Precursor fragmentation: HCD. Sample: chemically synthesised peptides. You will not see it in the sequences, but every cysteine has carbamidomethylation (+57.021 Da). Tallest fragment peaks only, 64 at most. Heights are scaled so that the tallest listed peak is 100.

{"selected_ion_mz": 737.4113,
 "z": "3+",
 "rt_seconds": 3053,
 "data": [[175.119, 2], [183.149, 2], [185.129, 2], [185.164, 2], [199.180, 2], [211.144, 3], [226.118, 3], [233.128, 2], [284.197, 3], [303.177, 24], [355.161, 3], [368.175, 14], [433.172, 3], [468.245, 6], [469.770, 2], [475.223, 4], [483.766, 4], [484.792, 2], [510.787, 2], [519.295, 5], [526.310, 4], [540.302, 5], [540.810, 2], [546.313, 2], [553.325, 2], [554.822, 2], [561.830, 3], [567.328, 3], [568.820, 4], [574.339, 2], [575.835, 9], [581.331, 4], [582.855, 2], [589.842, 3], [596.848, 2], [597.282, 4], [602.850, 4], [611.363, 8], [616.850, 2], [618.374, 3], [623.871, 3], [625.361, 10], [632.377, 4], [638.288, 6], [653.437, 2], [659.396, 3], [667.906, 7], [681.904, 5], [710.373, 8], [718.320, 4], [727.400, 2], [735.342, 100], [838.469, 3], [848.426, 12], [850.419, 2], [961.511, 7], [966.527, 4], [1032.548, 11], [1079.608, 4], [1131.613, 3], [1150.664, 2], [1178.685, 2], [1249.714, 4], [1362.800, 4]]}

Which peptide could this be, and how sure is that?
IPQELEKQLVALIPYGDQR
Conf.: firm

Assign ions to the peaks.
175.119 → y1
183.149 → a2
185.129 → internal AL
211.144 → b2
226.118 → internal PQ
284.197 → internal LVA
303.177 → y2
355.161 → internal PQE
368.175 → y6^2
433.172 → internal PYGD
468.245 → b4
475.223 → y4
483.766 → b8^2
581.331 → b5
589.842 → b10^2
616.850 → b11-NH3^2
625.361 → b11^2
638.288 → y5
681.904 → b12^2
710.373 → b6
718.320 → y6-NH3
735.342 → y6
838.469 → b7
848.426 → y7
961.511 → y8
966.527 → b8
1032.548 → y9
1079.608 → b9
1131.613 → y10
1178.685 → b10
1249.714 → b11
1362.800 → b12

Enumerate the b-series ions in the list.
b2, b4, b5, b6, b7, b8, b9, b10, b11 and b12.

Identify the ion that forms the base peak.
m/z 735.342 is due to y6, that is, the last 6 residues (PYGDQR), charge 1+.

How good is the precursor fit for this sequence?
Calc. m/z 737.4108, error +0.6 ppm.

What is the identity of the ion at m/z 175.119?
The peak at m/z 175.119 belongs to y1, i.e. the last residue (R), charge 1+.